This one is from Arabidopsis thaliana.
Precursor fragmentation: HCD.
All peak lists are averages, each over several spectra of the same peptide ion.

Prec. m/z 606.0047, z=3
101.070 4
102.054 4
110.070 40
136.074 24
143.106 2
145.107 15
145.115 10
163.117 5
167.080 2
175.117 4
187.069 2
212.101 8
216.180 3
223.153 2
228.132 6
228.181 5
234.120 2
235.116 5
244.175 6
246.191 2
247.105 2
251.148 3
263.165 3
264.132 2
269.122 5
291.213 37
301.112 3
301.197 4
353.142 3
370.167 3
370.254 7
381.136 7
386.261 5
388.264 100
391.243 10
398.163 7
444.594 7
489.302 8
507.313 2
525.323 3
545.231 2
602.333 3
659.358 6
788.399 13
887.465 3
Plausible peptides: {"[iTRAQ4plex]-VFPNGEVQYLHPK[iTRAQ4plex]": "firm"}
Molecular formula: C80[13C]6H130N20[15N]2O21
Fragment annotation: y1 (291.21), y2 (388.26), y3 (525.32), y3^2 (263.17), b1 (244.18), b2 (391.24), b4 (602.33), b5 (659.36), b6 (788.40), b7 (887.47), y2-H2O (370.25), y3-H2O (507.31), a1 (216.18), int GE (187.07), int PN (212.10), int LH-CO (223.15), int VQ (228.13), int HP (235.12), int LH (251.15), int PNG (269.12), int NGE (301.11), int PNGE (398.16), immonium Q (101.07), immonium E (102.05), immonium H (110.07), immonium Y (136.07), whole tag (145.11)